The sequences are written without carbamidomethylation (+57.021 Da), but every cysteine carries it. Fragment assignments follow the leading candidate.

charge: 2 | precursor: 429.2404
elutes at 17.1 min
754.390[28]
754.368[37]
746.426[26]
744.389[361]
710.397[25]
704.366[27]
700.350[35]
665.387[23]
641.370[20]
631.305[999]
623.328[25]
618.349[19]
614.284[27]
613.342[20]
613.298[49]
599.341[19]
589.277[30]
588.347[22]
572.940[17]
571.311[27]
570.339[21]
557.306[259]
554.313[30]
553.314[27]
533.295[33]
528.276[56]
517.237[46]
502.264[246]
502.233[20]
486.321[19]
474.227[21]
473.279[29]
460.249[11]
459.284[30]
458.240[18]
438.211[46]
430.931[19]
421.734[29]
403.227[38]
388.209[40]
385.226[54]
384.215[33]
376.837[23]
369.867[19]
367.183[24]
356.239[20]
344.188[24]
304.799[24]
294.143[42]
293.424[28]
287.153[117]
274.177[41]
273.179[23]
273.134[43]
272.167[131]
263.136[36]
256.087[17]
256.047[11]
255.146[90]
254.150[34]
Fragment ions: y2-NH3 = 255.146; y2 = 272.167; y4 = 502.264; y5-H2O = 613.298; y5-NH3 = 614.284; y5 = 631.305; y6 = 744.389
Ranking:
1. LLETEPR - 98%
Modifications: none
Monoisotopic mass: 856.4654 Da
Matched intensity: 51%
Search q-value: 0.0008
Protein: tRNA 2-methylthioadenosine synthase-like protein (CCNA_03798, A0A0H3CEE4)
Protein positions: 262-268
Measured neutral mass: 856.466 Da
Stretches of unproven order: T4-E5, P6-R7

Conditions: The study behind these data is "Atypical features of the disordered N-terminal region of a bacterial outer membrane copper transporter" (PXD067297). Sampled organism(s): Caulobacter vibrioides NA1000. Conditions of this sample: strain: NA1000; medium: PYE. The enzyme used for digestion was trypsin. The mass spectrometer used for acquisition was timsTOF Pro.